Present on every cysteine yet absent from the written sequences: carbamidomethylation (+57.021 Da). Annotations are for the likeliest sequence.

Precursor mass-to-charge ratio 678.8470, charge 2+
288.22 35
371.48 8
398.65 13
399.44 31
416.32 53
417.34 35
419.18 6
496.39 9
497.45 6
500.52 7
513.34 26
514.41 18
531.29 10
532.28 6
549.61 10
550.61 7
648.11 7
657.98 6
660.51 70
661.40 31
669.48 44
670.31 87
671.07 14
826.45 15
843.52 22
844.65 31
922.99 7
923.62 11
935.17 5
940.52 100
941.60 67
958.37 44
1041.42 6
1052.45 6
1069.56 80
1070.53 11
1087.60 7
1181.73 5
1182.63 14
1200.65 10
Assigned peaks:
y2+: 288.22
a3+: 371.48
b3+: 399.44
y3+: 416.32
b4-H2O+: 496.39
y4-H2O+: 513.34
y4+: 531.29
p-H2O++: 669.48
b7+: 826.45
y7+: 843.52
b8-H2O+: 923.62
y8+: 958.37
b9-NH3+: 1052.45
b9+: 1069.56
y9+: 1087.60
b10+: 1182.63
y10+: 1200.65
Top hit: RIEDPSQDQLR - 0.99
PTMs: none | Calculated mass: 1355.6793 Da | Error: +0.1 ppm | Bonds covered: 8 of 10 | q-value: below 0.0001 | Order not shown by the fragments: P5-Q7

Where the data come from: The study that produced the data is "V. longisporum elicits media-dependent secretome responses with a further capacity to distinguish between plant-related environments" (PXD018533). Sample source (organism): Verticillium longisporum. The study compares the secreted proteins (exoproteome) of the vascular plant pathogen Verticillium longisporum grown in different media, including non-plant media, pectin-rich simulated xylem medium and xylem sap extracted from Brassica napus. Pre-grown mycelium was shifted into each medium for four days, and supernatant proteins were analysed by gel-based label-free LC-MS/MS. Experimental condition: strain: Vl43; material: culture supernatant (exoproteome); medium: simulated xylem medium; time: 4 days in test medium after 4 days pre-culture. Digestion: trypsin. Instrument and fragmentation method: LTQ Orbitrap Velos, CID. MS2 resolution: low (0.5 m/z tolerance).